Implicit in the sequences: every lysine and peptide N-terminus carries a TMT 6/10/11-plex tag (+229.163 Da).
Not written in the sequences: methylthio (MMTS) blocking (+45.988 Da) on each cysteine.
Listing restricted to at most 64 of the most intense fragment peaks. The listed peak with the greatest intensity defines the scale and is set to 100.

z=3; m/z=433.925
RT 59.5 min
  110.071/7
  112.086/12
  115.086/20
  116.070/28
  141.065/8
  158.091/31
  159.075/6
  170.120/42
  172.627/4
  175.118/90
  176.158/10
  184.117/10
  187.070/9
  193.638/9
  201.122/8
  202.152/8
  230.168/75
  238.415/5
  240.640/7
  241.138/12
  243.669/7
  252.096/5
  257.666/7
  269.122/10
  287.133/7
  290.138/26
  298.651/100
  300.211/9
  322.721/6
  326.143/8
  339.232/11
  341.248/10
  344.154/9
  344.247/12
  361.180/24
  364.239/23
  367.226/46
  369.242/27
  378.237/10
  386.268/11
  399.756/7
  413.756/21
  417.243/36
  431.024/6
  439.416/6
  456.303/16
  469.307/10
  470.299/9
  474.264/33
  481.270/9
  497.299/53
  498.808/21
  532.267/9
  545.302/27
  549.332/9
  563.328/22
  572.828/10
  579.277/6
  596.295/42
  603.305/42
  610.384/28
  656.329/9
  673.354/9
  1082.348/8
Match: RQLQAIGER
Reliability: 0.99
Other contenders: none in contention
Modifications: only the fixed ones
Calculated mass: 1298.7622 Da
Explained intensity: 43%
Order not shown by the fragments: none
Annotated peaks:
- 112.086: imm(R-NH3)
- 158.091: y1-NH3
- 175.118: y1
- 193.638: b1(2+)
- 230.168: whole tag
- 257.666: b2(2+)
- 287.133: y2-NH3
- 344.154: y3-NH3
- 361.180: y3
- 378.237: b4(2+)
- 386.268: b1
- 413.756: b5(2+)
- 470.299: b6(2+)
- 474.264: y4
- 497.299: b2-NH3
- 498.808: b7(2+)
- 545.302: y5
- 563.328: b8(2+)
- 610.384: b3-NH3
- 656.329: y6-NH3
- 673.354: y6

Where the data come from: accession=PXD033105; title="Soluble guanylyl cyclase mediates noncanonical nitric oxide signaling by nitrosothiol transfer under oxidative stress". The study's record names Mus musculus and Rattus norvegicus. The protease used was trypsin. Which instrument? Q Exactive HF.